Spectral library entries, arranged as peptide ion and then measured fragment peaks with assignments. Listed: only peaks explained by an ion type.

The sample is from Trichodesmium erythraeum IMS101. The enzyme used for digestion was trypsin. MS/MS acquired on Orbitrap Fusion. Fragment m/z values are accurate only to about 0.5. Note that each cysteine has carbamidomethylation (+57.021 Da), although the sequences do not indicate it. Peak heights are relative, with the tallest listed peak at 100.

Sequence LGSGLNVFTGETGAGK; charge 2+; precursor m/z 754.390
129.1 (int. 61) y1-H2O
147.1 (int. 49) y1
171.1 (int. 37) b2
240.1 (int. 30) b3-H2O
315.2 (int. 45) b4
332.2 (int. 41) y4
433.2 (int. 73) y5
542.4 (int. 32) b6
562.2 (int. 29) y6
619.3 (int. 82) y7
720.3 (int. 81) y8
867.4 (int. 100) y9
868.3 (int. 53) y9 13C
Confidence: 0.99

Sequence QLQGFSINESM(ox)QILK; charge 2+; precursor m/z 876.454
129.2 (int. 22) y1-H2O
147.1 (int. 30) y1
214.1 (int. 67) a2
224.1 (int. 58) b2-H2O
242.2 (int. 23) b2
352.3 (int. 27) b3-H2O
353.2 (int. 100) b3-NH3
370.2 (int. 27) b3
373.2 (int. 32) y3
410.2 (int. 87) b4-NH3
557.2 (int. 25) b5-NH3
648.2 (int. 24) y5
735.4 (int. 42) y6
867.4 (int. 26) parent-H2O^2
978.4 (int. 25) y8
1178.5 (int. 46) y10
Confidence: 0.99

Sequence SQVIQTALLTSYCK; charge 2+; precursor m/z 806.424
136.1 (int. 10) Y immonium
199.1 (int. 18) b2-NH3
216.1 (int. 100) b2
307.1 (int. 20) y2
315.2 (int. 37) b3
428.2 (int. 32) b4
470.2 (int. 17) y3
557.2 (int. 18) y4
658.2 (int. 30) y5
771.4 (int. 23) y6
772.3 (int. 10) y6 13C
884.5 (int. 12) y7
1056.4 (int. 14) y9
1184.6 (int. 15) y10
Confidence: 0.99